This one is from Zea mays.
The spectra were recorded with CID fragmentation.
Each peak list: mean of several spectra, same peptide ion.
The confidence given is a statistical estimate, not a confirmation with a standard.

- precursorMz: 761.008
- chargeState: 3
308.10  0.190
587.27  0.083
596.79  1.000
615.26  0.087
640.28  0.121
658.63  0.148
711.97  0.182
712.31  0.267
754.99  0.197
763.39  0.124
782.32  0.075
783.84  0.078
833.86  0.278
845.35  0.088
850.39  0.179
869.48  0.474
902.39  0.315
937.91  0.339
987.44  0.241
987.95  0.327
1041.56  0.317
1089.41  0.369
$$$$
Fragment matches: 850.39 (y7), 596.79 (y9^2), 833.86 (y13^2), 902.39 (y14^2), 937.91 (y15^2), 987.44 (y16^2), 658.63 (y16^3), 711.97 (y17^3), 308.10 (b2), 615.26 (b5), 845.35 (b7), 1089.41 (b9), 587.27 (a5), 754.99 (prec-18^3), 712.31 (y17^3 M+1), 987.95 (y16^2 M+1)
Assignment: FC[+57.0215]VAHTEEDWRPGTEQYR
Conf.: fairly high, 90%
Modified residues: carbamidomethylation on C2; Formula: C99H141N29O32S; Share of listed intensity explained: 78%; Cleavages seen: 8 of 17